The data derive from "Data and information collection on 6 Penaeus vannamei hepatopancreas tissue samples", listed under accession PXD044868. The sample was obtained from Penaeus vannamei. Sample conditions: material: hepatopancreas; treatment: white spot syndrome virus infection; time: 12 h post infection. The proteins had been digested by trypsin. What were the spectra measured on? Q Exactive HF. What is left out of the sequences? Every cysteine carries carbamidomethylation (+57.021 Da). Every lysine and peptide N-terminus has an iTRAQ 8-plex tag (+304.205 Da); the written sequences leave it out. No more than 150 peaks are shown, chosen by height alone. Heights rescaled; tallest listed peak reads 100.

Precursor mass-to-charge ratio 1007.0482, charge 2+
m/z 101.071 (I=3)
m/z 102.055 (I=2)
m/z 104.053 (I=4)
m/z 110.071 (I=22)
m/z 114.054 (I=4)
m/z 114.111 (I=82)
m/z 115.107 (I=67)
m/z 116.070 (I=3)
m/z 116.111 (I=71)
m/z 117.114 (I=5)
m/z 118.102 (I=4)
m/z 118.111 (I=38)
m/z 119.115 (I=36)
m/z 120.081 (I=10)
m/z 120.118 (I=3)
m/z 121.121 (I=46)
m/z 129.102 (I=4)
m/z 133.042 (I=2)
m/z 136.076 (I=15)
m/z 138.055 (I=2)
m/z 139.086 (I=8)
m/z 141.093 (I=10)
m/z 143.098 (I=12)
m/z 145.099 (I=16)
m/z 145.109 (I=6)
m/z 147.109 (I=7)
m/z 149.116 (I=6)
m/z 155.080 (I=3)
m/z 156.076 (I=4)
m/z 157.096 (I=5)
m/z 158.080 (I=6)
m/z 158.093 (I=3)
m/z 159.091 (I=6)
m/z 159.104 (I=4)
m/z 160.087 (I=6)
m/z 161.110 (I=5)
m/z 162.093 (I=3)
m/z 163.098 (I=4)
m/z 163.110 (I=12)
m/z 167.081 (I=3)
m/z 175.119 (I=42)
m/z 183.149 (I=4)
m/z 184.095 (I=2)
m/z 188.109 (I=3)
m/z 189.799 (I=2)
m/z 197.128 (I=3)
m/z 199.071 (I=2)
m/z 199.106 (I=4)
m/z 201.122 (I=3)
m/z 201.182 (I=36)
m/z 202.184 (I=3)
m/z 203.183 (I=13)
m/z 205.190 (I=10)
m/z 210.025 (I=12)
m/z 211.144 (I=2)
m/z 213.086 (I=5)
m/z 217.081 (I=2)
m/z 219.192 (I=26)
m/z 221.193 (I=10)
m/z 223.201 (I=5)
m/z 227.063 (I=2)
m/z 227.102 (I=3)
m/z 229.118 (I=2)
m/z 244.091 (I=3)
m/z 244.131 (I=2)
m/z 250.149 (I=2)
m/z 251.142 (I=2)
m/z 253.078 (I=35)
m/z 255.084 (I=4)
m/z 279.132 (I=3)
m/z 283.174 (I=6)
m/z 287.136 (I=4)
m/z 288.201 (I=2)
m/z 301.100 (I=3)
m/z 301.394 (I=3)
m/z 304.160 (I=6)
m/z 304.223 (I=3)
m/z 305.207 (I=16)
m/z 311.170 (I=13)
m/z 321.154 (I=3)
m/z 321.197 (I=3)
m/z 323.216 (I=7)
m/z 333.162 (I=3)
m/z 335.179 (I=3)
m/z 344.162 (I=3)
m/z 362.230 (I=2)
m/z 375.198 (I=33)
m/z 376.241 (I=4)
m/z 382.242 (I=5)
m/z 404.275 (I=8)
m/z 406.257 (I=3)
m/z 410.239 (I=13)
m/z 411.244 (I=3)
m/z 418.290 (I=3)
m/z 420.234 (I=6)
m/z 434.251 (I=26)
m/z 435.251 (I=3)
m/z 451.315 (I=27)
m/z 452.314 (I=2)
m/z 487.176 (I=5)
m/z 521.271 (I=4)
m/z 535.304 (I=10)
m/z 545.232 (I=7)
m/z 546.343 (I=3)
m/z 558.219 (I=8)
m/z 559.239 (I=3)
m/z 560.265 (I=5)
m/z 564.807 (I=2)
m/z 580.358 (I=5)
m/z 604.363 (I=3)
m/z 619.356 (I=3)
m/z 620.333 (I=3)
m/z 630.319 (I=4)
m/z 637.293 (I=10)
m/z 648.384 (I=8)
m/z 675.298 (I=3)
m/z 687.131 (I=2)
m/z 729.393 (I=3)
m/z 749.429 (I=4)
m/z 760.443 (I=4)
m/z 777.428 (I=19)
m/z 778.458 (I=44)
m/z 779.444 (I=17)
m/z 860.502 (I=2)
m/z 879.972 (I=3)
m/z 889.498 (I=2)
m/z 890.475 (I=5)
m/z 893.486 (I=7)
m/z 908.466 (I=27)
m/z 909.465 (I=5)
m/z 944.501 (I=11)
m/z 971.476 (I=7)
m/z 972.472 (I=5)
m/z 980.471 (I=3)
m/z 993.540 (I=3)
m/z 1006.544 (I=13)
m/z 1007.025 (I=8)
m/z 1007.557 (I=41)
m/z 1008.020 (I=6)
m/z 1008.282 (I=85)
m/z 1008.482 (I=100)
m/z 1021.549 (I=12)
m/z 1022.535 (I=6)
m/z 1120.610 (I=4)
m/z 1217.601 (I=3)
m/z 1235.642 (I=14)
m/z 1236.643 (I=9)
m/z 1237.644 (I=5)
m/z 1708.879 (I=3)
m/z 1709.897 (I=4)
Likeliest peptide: ETLEMLVDPTEK [99%]
Modified residues: only the fixed ones | Elemental formula: C74[13C]14H149N19[15N]2O29S | Mass error: -7.1 ppm | Cleavages seen: 10 of 11 | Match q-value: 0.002
Peak labels: 114.111 = tag reporter, 116.111 = tag reporter, 115.107 = tag reporter, 121.121 = tag reporter, 778.458 = y4, 118.111 = tag reporter, 119.115 = tag reporter, 451.315 = y1, 908.466 = b5, 434.251 = b1, 777.428 = b4, 1235.642 = b8, 1021.549 = b6, 535.304 = b2, 1236.643 = b8 iso1, 648.384 = b3, 893.486 = y5, 580.358 = y2, 909.465 = b5 iso1, 117.114 = tag reporter, 1237.644 = b8 iso2, 1120.610 = b7, 118.102 = tag reporter, 104.053 = imm M, 749.429 = a4, 760.443 = y4-H2O, 435.251 = b1 iso1, 120.118 = tag reporter, 406.257 = a1, 452.314 = y1 iso1, 102.055 = imm E